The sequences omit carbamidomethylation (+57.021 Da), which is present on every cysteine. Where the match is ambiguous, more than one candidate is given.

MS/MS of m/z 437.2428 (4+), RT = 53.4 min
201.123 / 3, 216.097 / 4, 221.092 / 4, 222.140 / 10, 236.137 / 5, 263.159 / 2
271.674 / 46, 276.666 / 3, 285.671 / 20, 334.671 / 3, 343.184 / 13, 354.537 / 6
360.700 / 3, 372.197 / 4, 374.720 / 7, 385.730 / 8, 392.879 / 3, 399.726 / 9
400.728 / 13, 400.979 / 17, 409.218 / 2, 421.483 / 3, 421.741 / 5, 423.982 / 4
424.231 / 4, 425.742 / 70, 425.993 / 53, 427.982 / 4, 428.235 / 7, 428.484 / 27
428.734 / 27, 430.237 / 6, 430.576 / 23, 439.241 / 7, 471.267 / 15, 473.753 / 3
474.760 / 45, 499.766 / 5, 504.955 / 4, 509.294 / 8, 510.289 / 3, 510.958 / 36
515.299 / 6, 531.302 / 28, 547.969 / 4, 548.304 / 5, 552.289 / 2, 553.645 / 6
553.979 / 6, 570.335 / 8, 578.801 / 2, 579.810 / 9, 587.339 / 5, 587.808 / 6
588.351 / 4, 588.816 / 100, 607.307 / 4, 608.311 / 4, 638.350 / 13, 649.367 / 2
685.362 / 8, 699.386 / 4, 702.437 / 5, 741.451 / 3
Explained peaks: 221.092 (y1) | 649.367 (y5) | 374.720 (y6++) | 439.241 (y7++) | 474.760 (y8++) | 531.302 (y9++) | 354.537 (y9+++) | 588.816 (y10++) | 392.879 (y10+++) | 638.350 (y11++) | 510.958 (y13+++) | 553.645 (y14+++) | 216.097 (b2) | 372.197 (b3) | 471.267 (b4) | 236.137 (b4++) | 570.335 (b5) | 285.671 (b5++) | 685.362 (b6) | 343.184 (b6++) | 399.726 (b7++) | 499.766 (b9++) | 699.386 (b13++) | 509.294 (b14+++) | 430.237 (y7-H2O++) | 579.810 (y10-H2O++) | 276.666 (b5-H2O++) | 334.671 (b6-NH3++) | 201.123 (VT internal) | 553.979 (y14+++ iso1)
Match: SQRVVDLAEVTAKKW[+15.9949]
Reliability: 0.90
Mods: oxidation on W15 | Molecular formula: C77H128N22O24 | Calculated mass: 1744.9472 Da | Source protein: Glyceraldehyde-3-phosphate dehydrogenase A, chloroplastic (GAPA, P50362) | Residues whose order the peaks leave open: T11-K13

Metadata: Sample origin: Chlamydomonas reinhardtii. The sample: run type: fraction series; strain: UTEX 90; material: whole-cell native extract; treatment: DSSO crosslinking (0.5 mM, 1 hour); extract: size exclusion chromatography fraction of native extract; fraction: SEC fraction 19. Proteins were cut into peptides with chymotrypsin. Instrument and fragmentation method: Orbitrap Fusion Lumos, CID.